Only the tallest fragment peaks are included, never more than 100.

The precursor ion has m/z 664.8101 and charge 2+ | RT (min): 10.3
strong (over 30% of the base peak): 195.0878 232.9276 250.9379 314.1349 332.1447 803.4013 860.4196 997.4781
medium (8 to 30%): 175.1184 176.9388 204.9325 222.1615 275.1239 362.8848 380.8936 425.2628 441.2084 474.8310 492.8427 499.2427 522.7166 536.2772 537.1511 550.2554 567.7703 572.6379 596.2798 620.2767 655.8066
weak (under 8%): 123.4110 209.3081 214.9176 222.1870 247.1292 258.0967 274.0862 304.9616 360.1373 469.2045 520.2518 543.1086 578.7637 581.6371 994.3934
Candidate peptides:
#1 HGHHGPGTQSASR 0.99
Modified residues: none | Formula: C53H81N23O18 | Calculated monoisotopic mass: 1327.6130 Da | Bonds covered: 6 of 12 | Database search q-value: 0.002 | Order taken from the database: P6-S12
Peak assignments:
* 175.1184 = y1
* 803.4013 = y8
* 860.4196 = y9
* 997.4781 = y10
* 499.2427 = y10++
* 567.7703 = y11++
* 596.2798 = y12++
* 195.0878 = b2
* 332.1447 = b3
* 469.2045 = b4
* 314.1349 = b3-H2O
* 441.2084 = a4
* 655.8066 = precursor-H2O++
* 247.1292 = internal HH-CO
* 275.1239 = internal HH

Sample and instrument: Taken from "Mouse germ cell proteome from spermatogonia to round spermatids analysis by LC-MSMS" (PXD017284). Organism(s): Mus musculus. Experimental condition: material: male germ cells; fraction: fraction 1. The proteins had been digested by trypsin. Setup: Q Exactive HF, HCD.